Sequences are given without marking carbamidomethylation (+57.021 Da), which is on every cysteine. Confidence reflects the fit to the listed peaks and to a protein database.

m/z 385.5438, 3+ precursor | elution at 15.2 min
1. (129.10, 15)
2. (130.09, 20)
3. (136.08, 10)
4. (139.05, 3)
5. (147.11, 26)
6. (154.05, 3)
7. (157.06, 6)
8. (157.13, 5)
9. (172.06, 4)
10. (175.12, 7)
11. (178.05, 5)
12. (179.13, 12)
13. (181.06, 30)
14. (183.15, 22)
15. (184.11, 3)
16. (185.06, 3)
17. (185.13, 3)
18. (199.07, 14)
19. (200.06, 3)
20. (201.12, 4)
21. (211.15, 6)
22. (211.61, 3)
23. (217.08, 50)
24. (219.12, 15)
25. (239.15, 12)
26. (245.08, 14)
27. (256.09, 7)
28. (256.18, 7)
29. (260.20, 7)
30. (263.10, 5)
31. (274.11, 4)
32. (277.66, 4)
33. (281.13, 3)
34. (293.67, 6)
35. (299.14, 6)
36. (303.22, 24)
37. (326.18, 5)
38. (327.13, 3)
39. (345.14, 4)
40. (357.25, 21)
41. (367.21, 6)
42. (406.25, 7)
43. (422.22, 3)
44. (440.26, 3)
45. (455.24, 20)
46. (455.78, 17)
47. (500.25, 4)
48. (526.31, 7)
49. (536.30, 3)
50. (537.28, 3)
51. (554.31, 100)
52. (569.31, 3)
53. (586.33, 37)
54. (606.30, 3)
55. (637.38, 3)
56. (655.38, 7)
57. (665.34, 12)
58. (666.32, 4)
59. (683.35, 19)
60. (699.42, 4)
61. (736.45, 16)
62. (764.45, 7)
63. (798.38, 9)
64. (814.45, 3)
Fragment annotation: 129.10 [y1-H2O+], 130.09 [y1-NH3+], 147.11 [y1+], 179.13 [y3++], 217.08 [a2+], 245.08 [b2+], 260.20 [y2+], 281.13 [internal PSN-H2O], 299.14 [internal PSN], 357.25 [y3+], 406.25 [y7++], 440.26 [internal VRPS], 455.24 [internal RPSN], 455.78 [y8++], 500.25 [b4+], 655.38 [y6+], 666.32 [b6-H2O+], 798.38 [b7+]
Match: DEVRPSNPIK [0.99]
Mods: none
Monoisotopic mass: 1153.6091 Da
Mass error: +0.4 ppm
Share of listed intensity explained: 35%
Cleavages seen: 6 of 9
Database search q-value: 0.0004
Order taken from the database: D1-E2, P5-N7

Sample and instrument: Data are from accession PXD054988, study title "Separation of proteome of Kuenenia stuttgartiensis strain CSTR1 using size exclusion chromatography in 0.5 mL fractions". The sample comes from Candidatus Kuenenia stuttgartensis. French press lysis, SEC (Superdex 200, 100 mM ammonium bicarbonate), GAPDH internal standard, DTT/IAA, trypsin digestion, C18 desalting, nano-LC-MS/MS on Orbitrap Fusion, 60 min gradient. Sample conditions: run type: fraction series; strain: CSTR1; material: cell extract; extract: size exclusion fraction F4 (0.5 mL); fraction: F4. Digestion was done with trypsin. Mass spectrometer: Orbitrap Fusion. Fragmentation method: HCD.